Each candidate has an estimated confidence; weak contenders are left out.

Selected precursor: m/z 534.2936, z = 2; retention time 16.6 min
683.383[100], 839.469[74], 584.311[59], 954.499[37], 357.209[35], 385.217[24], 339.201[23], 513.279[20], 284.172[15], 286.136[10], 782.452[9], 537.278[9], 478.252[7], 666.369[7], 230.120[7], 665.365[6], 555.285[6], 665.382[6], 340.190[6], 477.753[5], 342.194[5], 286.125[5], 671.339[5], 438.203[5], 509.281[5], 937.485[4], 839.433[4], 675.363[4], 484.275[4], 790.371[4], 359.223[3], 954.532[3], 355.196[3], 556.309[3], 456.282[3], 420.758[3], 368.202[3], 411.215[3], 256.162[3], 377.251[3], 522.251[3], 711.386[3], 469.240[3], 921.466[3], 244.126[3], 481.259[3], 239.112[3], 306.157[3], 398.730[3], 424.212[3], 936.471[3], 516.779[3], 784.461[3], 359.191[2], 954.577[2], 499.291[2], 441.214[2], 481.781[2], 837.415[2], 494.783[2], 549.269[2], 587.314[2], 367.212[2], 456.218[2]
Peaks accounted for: internal-TH (239.11), y2 (284.17), b3 (286.14), y6++ (342.19), y3-H2O (367.21), y3 (385.22), a5 (456.28), y9-NH3++ (469.24), y9++ (477.75), b5 (484.28), y4 (513.28), y5 (584.31), b7-H2O (665.37), b7 (683.38), y7 (782.45), y8 (839.47), b9 (921.47), y9-H2O (936.47), y9-NH3 (937.49), y9 (954.50)
Putative IDs: {"LDGVVAQTHK": "99%"}
Modified residues: none; Elemental formula: C46H78N14O15; Precursor mass error: -4.2 ppm; Explained intensity: 65%; Bond coverage: 9 of 9; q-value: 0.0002; Protein's organism: Caulobacter vibrioides; Cleavage: one end was not made by the enzyme; Stretches of unproven order: none

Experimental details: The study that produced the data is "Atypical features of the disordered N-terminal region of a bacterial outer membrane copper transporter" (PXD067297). The sample was obtained from Caulobacter vibrioides NA1000. Sample details: strain: NA1000; medium: PYE. The proteins were cleaved with trypsin. Spectra from timsTOF Pro.